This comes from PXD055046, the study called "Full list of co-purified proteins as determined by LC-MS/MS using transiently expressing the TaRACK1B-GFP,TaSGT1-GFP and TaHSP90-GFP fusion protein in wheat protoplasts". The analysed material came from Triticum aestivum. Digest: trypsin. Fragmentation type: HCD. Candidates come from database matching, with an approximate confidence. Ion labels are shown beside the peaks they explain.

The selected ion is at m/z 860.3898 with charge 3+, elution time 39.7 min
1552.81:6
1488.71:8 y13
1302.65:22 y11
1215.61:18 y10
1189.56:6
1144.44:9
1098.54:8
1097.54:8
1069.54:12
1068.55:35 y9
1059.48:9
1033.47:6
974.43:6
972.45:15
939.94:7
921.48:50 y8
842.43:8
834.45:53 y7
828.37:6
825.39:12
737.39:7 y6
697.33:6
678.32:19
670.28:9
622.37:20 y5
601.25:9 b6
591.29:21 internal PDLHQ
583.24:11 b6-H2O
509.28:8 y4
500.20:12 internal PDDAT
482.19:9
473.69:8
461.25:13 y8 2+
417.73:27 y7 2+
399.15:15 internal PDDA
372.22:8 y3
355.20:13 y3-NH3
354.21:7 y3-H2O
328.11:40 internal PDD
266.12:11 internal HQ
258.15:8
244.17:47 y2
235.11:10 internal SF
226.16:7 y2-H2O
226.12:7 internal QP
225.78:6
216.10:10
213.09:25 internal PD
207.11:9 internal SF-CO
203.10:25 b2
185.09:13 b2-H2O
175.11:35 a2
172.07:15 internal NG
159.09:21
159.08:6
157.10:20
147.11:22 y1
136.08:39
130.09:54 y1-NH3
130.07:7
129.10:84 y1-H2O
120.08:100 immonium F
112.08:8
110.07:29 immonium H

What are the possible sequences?
- TTPDDATTSSNGESFFSPDLHQPK (confident)

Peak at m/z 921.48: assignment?
m/z 921.48 is y8: the last 8 residues (SPDLHQPK), charge 1+.

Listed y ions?
y1, y2, y3, y4, y5, y6, y7, y8, y9, y10, y11 and y13.

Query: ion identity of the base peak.
The signal at m/z 120.08 is annotated immonium F: the immonium ion of phenylalanine.